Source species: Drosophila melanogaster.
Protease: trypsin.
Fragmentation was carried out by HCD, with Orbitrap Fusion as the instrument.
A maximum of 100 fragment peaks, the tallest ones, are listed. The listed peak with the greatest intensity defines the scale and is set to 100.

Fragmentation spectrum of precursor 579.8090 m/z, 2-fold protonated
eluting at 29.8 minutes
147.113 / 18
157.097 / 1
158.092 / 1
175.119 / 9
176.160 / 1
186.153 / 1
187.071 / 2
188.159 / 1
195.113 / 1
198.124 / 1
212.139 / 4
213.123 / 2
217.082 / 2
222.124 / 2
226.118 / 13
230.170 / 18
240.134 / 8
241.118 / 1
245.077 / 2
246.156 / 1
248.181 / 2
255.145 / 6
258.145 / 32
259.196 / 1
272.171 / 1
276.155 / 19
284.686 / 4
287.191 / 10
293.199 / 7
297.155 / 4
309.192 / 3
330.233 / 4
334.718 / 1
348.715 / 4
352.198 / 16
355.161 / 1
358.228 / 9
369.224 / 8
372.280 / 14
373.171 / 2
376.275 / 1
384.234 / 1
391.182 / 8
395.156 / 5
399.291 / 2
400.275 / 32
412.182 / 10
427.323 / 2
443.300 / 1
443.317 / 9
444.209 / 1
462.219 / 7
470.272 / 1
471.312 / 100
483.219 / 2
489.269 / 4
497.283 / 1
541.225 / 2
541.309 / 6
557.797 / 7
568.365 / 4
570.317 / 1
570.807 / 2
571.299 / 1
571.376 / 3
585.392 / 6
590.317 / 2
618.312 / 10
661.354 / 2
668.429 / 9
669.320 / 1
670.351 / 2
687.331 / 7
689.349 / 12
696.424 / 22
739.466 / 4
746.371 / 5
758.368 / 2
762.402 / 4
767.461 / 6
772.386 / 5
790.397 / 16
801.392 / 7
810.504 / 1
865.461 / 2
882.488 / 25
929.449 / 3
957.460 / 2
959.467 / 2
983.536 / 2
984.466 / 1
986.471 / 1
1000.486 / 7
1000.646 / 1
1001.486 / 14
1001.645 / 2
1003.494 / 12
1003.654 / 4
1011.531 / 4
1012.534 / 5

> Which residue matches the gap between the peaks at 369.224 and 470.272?
Delta = 101.048; match: threonine (T) (residue mass 101.048).

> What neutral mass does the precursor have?
First m/z − 1.00728, then × 2: 1157.603 Da.

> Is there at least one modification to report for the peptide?
Yes, the peptide has a TMT 6/10/11-plex tag on the N-terminus.

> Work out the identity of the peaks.
y1-NH3+ = 158.092, y1+ = 175.119, intact tag = 230.170, y2-NH3+ = 255.145, y2+ = 272.171, a1+ = 330.233, y3-NH3+ = 352.198, b1+ = 358.228, y3+ = 369.224, y4+ = 470.272, b2+ = 489.269, y5+ = 541.309, prec-H2O++ = 570.807, prec-NH3++ = 571.299, a3+ = 590.317, b3+ = 618.312, a4+ = 661.354, y6+ = 670.351, b4+ = 689.349, a5+ = 762.402, b5-H2O+ = 772.386, b5+ = 790.397, y7+ = 801.392

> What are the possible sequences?
#1 (tmt)-QMEATPPR, probability 99%

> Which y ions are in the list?
y1, y2, y3, y4, y5, y6 and y7.